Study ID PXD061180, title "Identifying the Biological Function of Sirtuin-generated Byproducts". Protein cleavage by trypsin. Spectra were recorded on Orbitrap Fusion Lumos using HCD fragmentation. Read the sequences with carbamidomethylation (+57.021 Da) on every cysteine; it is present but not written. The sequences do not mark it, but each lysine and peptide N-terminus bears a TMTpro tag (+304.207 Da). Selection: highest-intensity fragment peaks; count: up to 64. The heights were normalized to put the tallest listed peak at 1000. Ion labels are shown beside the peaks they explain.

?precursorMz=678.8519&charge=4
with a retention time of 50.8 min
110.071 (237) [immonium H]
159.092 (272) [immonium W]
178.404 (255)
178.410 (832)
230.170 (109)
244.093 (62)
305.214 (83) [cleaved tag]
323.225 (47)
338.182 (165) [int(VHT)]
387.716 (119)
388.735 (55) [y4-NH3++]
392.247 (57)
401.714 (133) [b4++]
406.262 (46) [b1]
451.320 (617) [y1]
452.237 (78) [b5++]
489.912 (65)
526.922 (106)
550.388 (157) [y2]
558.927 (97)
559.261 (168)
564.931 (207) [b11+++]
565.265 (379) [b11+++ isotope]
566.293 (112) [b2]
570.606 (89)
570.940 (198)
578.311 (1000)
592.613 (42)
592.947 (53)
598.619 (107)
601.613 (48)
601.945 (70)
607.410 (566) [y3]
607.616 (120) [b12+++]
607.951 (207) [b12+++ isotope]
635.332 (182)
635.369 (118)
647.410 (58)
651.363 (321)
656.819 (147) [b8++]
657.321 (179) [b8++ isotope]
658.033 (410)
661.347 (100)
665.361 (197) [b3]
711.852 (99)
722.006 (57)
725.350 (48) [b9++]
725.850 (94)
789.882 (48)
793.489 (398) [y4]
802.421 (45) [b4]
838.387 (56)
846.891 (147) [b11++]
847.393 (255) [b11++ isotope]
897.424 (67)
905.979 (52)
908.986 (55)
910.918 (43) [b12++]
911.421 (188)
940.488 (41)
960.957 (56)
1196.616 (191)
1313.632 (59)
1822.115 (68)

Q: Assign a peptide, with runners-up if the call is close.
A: TCVHTFFDHQDQVWGVK
Reliability: very strong, 99%

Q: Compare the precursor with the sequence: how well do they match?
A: Calc. m/z 678.8517, error +0.4 ppm.

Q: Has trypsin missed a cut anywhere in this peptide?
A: No site was missed.

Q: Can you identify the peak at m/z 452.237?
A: m/z 452.237 is assigned as b5++, that is, the first 5 residues (TCVHT), charge 2+.